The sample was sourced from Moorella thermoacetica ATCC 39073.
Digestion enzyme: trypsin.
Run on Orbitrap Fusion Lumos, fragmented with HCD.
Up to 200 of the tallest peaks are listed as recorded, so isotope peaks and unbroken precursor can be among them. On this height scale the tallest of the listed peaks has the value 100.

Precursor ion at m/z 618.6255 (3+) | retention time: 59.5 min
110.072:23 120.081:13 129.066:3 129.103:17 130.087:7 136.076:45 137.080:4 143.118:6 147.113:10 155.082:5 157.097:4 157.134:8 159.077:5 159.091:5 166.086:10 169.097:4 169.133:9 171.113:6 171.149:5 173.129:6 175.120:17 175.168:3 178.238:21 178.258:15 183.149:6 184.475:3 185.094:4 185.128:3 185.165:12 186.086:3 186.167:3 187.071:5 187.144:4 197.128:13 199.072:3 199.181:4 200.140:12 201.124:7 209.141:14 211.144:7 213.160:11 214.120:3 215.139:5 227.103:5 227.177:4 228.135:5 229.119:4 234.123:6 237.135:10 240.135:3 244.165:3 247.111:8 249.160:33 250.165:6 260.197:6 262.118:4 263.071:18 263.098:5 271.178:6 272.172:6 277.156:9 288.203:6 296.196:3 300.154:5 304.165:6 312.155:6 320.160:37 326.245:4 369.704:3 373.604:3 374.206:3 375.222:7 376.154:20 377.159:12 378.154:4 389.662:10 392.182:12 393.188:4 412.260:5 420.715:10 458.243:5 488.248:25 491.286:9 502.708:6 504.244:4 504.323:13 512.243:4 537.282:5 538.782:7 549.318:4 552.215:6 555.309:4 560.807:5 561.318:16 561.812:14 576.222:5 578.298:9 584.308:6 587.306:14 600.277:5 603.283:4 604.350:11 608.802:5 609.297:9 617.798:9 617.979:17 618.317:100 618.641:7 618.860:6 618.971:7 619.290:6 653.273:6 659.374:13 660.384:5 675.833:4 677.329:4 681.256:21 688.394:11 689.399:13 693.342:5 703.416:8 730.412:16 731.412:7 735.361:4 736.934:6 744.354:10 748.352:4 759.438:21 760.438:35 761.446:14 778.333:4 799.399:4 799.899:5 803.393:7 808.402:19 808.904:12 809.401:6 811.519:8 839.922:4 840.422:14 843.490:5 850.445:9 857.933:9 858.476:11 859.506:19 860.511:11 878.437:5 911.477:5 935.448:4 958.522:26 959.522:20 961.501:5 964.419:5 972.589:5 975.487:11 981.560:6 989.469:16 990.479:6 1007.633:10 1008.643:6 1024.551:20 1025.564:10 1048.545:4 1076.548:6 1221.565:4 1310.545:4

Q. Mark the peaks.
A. 147.113 [y1 +K], 260.197 [y2 +L], 604.350 [y6], 703.416 [y7 +V], 850.445 [y8 +M[Oxidation]], 1076.548 [y10 +PE], 538.782 [y10++], 587.306 [y11++ +P], 744.354 [y14++ +GQE], 552.215 [b5], 681.256 [b6 +E], 389.662 [b7++ +P], 502.708 [b9++ +PE], 576.222 [b10++ +M[Oxidation]], 129.103 [y1-H2O], 130.087 [y1-NH3], 374.206 [y3-NH3], 961.501 [y9-H2O], 578.298 [y11-H2O++], 735.361 [y14-H2O++], 110.072 [imm(H)]

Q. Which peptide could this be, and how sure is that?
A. DNHGQEPPEM[Oxidation]VAAAMLK - very high, 99%
Probably co-isolated: M[Oxidation]DLVAGETLIR (2+, m/z 617.33): 175.120 [y1], 263.071 [b2], 288.203 [y2], 376.154 [b3], 603.283 [b6], 688.394 [y6], 759.438 [y7]